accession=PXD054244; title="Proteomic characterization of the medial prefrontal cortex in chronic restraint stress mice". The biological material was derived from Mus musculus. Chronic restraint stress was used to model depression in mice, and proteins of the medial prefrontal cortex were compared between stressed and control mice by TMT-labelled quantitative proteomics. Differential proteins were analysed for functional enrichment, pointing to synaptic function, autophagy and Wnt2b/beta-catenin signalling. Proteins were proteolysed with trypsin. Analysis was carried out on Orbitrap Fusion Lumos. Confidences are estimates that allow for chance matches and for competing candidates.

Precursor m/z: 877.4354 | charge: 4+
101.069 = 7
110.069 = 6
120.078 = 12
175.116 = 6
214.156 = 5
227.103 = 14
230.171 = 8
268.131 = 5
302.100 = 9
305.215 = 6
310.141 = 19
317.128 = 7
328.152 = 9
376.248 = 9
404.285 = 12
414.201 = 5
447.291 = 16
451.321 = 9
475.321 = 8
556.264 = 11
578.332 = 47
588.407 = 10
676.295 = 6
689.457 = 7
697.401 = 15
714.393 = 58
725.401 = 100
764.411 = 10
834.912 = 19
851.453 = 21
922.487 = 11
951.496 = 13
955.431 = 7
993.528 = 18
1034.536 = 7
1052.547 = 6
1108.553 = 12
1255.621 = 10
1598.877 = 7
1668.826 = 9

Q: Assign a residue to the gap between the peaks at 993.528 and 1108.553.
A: For a gap of 115.025, the match is aspartate (D), with residue mass 115.027.

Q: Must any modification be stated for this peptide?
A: Yes, the peptide carries a TMTpro tag on the N-terminus.

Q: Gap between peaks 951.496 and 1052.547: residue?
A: A difference of 101.051 is observed; it matches threonine (T), residue mass 101.048.

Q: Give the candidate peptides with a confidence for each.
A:
  [TMTpro]-AAMFPETLDEGMQIPSTQFDAAHPTNVQR	0.99

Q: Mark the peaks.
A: 227.10 -> int PE; 302.10 -> int DEG; 305.22 -> tag ion; 310.14 -> int PET-H2O; 317.13 -> int GMQ; 328.15 -> int PET; 414.20 -> int PSTQ; 447.29 -> b2; 556.26 -> int PETLD; 578.33 -> b3; 676.30 -> int PSTQFD; 714.39 -> y6; 725.40 -> b4; 834.91 -> y15 2+; 851.45 -> y7; 922.49 -> y8; 951.50 -> b6; 993.53 -> y9; 1034.54 -> b7-H2O; 1052.55 -> b7; 1108.55 -> y10; 1255.62 -> y11; 1668.83 -> y15